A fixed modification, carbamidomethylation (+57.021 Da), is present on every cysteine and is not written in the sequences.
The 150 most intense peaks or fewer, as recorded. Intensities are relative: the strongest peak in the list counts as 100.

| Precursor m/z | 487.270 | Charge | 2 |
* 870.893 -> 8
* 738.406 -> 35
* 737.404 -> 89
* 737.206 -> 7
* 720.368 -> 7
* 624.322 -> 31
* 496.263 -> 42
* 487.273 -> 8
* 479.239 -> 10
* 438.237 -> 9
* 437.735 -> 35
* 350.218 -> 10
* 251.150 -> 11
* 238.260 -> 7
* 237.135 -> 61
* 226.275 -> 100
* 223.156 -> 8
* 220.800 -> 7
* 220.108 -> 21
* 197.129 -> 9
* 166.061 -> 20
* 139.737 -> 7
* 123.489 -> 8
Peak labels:
* 223.156 = internal HL-CO
* 237.135 = b_2
* 251.150 = internal HL
* 350.218 = b_3
* 437.735 = y_7(2+)
* 438.237 = y_7(2+)+i
* 479.239 = y_4-NH3
* 487.273 = prec(2+)
* 496.263 = y_4
* 624.322 = y_5
* 737.404 = y_6
* 738.406 = y_6+i
Likeliest peptide: VHLQPHSR
ID confidence: almost certain, 99%
Other candidates: none in contention
Formula: C42H68N16O11
Calculated monoisotopic mass: 972.5253 Da
Neutral mass: 972.525 Da
Order not fixed by the main ion series: P5-R8

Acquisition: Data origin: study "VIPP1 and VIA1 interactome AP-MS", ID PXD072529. The study's record names Synechocystis sp. PCC 6803 and Chlamydomonas reinhardtii. The study identifies interaction partners of the chloroplast protein VIA1 and the thylakoid remodelling factor VIPP1, using FLAG and anti-VIPP1 co-immunoprecipitation with mass spectrometry in Chlamydomonas reinhardtii under standard and high light, in wild type and via1 backgrounds, with bead-only or untagged controls. A FLAG IP of a tagged VIA1 ortholog in Synechocystis sp. PCC 6803 tests conservation. Recorded for this sample: extract: co-immunoprecipitation eluate, in-gel trypsin digest. Proteins were proteolysed with trypsin. Ions fragmented via HCD.